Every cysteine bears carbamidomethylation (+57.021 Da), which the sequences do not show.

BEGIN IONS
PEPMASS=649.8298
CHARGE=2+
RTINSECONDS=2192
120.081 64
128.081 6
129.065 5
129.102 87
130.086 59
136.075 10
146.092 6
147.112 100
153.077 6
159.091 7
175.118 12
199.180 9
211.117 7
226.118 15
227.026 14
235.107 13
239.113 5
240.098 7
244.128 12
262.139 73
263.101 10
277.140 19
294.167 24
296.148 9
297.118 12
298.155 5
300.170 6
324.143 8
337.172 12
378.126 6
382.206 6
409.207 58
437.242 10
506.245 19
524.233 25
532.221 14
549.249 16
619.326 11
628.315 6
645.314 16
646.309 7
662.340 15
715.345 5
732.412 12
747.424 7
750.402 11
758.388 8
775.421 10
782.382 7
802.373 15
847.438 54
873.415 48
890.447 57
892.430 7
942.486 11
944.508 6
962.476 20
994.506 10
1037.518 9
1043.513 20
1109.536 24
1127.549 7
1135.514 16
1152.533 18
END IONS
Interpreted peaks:
147.112 → y1+
262.139 → y2+
409.207 → y3+
524.233 → y4+
750.402 → y6+
962.476 → y8+
337.172 → b2+
549.249 → b4+
662.340 → b5+
775.421 → b6+
890.447 → b7+
1037.518 → b8+
1152.533 → b9+
129.102 → y1-H2O+
130.086 → y1-NH3+
244.128 → y2-H2O+
532.221 → b4-NH3+
645.314 → b5-NH3+
758.388 → b6-NH3+
873.415 → b7-NH3+
1135.514 → b9-NH3+
153.077 → a1+
747.424 → a6+
235.107 → DF-CO internal
263.101 → DF internal
378.126 → DFD internal
120.081 → F immonium
Candidate peptides:
#1 (carb)-HRPDLIDFDK (85%)
Mods: carbamylation on the N-terminus | Elemental formula: C57H87N17O18 | Calculated monoisotopic mass: 1297.6415 Da | Error: +2.7 ppm | Matched intensity: 65% | Bonds covered: 7 of 9 | Observed mass: 1297.645 Da | Order taken from the database: H1-R2, P3-D4

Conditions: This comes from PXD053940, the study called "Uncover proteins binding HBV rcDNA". The analysed material came from Homo sapiens. Conditions of this sample: strain: HepG2-NTCP-K7; material: cell extract; time: 5 min; extract: streptavidin bead pull-down, urea elution. enzyme=trypsin. These are HCD spectra acquired on Orbitrap Exploris 480.